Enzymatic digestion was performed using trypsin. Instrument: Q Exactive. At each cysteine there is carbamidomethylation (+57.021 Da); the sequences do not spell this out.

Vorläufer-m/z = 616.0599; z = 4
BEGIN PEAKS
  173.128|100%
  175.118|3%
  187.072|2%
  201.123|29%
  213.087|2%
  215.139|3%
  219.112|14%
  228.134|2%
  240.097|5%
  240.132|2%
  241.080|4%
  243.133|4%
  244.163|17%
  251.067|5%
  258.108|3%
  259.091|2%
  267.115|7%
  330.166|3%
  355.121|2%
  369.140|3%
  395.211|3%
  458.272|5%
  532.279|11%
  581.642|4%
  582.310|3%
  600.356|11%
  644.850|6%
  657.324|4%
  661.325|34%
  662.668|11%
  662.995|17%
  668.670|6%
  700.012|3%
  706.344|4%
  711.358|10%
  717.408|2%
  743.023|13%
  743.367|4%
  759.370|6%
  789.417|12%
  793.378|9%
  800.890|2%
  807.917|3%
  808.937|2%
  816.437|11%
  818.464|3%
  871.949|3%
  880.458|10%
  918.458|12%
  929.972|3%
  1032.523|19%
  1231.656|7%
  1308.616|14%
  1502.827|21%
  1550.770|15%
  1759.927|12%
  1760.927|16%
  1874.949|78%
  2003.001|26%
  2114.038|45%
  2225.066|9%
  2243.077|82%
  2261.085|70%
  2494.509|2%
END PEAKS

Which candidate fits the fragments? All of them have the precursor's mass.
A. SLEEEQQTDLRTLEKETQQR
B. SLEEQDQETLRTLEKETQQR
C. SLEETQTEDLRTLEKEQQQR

The answer is B.

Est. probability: 0.99
Matched peaks:
ion	m/z
y1	175.118
y4	532.279
y5	661.325
y6	789.417
y6++	395.211
y7	918.458
y10++	644.850
y12	1502.827
y13++	816.437
y14	1759.927
y14++	880.458
y15	1874.949
y16	2003.001
y17+++	711.358
y18	2261.085
b2	201.123
b3	330.166
y13-NH3++	807.917
y14-NH3++	871.949
y17-H2O	2114.038
y18-H2O	2243.077
a2	173.128
internal TL	215.139
internal EQ-H2O	240.097
internal EE-H2O	241.080
internal LE	243.133
internal EQ	258.108
internal EE	259.091
y14 iso1	1760.927